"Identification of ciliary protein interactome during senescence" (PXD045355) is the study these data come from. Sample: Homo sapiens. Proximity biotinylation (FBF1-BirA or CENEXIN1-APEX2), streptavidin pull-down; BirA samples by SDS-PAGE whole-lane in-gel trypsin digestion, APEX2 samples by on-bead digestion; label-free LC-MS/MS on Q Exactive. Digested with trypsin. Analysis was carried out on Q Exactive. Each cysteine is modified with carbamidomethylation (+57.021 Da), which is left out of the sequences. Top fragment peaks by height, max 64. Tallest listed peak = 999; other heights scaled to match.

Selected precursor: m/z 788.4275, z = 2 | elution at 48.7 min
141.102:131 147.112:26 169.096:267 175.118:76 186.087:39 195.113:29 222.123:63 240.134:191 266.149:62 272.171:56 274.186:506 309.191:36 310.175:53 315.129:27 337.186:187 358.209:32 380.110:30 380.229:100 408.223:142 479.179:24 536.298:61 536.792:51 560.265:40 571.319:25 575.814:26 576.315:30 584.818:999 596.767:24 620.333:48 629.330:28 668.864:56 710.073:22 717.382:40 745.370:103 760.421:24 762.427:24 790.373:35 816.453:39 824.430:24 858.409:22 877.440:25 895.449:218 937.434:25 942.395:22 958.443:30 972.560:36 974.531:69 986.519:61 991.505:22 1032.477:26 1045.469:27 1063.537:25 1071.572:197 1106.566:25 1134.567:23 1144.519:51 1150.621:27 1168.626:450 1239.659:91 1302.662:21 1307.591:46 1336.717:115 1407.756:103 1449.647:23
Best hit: APAPAPPGTVTQVDVR (prob. 0.99)
Modifications: none
Formula: C69H114N20O22
Theoretical neutral mass: 1574.8417 Da
Protein: Epidermal growth factor receptor kinase substrate 8 (EPS8, Q12929)
Organism: Homo sapiens
Neutral mass: 1574.840 Da
Order not shown by the fragments: A1-P2, G8-T9, T11-D14
Annotated peaks:
- 175.12: y1
- 274.19: y2
- 717.38: y6
- 816.45: y7
- 974.53: y9
- 1071.57: y10
- 1168.63: y11
- 584.82: y11^2
- 1239.66: y12
- 620.33: y12^2
- 1336.72: y13
- 668.86: y13^2
- 1407.76: y14
- 169.10: b2
- 240.13: b3
- 337.19: b4
- 408.22: b5
- 1302.66: b14
- 1150.62: y11-H2O
- 575.81: y11-H2O^2
- 222.12: b3-H2O
- 141.10: a2
- 309.19: a4
- 380.23: a5
- 195.11: internal PP
- 266.15: internal PAP
- 576.32: y11-H2O^2 M+1